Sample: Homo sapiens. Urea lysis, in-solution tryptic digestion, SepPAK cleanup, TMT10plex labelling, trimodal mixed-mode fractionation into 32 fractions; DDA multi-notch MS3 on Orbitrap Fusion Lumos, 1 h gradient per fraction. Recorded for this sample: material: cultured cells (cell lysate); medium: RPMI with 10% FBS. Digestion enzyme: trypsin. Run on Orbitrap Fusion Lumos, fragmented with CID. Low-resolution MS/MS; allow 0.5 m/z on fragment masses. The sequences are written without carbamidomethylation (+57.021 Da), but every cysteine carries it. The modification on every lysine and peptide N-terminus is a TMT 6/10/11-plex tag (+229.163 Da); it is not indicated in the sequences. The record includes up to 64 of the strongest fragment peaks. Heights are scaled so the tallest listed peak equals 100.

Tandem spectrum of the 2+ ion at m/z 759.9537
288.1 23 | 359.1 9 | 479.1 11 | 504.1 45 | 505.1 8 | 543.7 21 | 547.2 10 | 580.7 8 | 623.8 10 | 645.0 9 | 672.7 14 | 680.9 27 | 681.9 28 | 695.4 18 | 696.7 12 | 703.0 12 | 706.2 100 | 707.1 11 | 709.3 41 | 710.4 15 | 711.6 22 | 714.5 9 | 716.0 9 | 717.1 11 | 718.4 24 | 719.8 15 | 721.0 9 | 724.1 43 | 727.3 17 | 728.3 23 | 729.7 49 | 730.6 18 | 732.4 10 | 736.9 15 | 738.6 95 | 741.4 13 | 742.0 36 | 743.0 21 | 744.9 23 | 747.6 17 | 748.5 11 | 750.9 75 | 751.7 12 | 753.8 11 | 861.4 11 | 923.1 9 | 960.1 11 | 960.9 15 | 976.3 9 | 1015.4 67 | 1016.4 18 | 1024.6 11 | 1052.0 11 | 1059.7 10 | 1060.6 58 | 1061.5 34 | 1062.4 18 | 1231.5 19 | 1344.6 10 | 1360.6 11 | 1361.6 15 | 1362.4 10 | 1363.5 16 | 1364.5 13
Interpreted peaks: y2 = 288.1 | y4 = 504.1 | y6 = 976.3 | b1 = 359.1 | b5 = 1015.4 | b7 = 1231.5 | b8 = 1344.6 | prec-H2O^2+ = 750.9 | y4 13C = 505.1 | b5 13C = 1016.4
Match: ELAKDSELR, fairly confident
Mods: only the fixed ones
Monoisotopic mass: 1517.8819 Da
Mass error: +7.2 ppm
Matched intensity: 20%
Protein match: KRR1 small subunit processome component homolog (KRR1, Q13601)
Protein positions: 227-235
Measured neutral mass: 1517.893 Da
Order not shown by the fragments: L2-A3, K4-D5, S6-E7